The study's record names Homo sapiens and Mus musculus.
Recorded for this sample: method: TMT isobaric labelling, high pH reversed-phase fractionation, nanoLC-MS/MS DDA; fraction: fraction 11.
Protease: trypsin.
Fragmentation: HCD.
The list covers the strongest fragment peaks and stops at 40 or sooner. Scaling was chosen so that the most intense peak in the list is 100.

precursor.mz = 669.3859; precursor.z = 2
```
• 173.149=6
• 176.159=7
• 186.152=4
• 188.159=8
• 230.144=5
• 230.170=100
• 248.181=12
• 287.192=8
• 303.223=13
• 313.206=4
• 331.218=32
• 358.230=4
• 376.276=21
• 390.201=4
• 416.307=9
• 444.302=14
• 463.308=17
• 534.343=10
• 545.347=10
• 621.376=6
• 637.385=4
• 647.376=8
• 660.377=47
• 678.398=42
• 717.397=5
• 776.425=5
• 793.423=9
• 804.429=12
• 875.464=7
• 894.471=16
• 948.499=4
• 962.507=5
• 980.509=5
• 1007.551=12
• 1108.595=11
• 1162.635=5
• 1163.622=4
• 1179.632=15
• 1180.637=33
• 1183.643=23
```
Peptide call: (tmt)-TLTDGSASK(tmt)
Confidence in the match: very strong, 99%
Modifications: a TMT 6/10/11-plex tag on the N-terminus and a TMT 6/10/11-plex tag on K9
Molecular formula: C51[13C]8H102N12[15N]2O20
Mass error: -2.3 ppm
Explained intensity: 68%
Cleavages seen: 8 of 8
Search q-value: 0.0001
Species: Mus musculus
Observed mass: 1336.757 Da
Order not fixed by the main ion series: none
Peak labels: 230.17 = intact tag, 660.38 = b4+, 678.40 = y5+, 331.22 = b1+, 376.28 = y1+, 463.31 = y2+, 894.47 = y7+, 444.30 = b2+, 303.22 = a1+, 804.43 = b6+, 1007.55 = y8+, 534.34 = y3+, 545.35 = b3+, 793.42 = y6+, 416.31 = a2+, 875.46 = b7+, 621.38 = y4+, 962.51 = b8+, 717.40 = b5+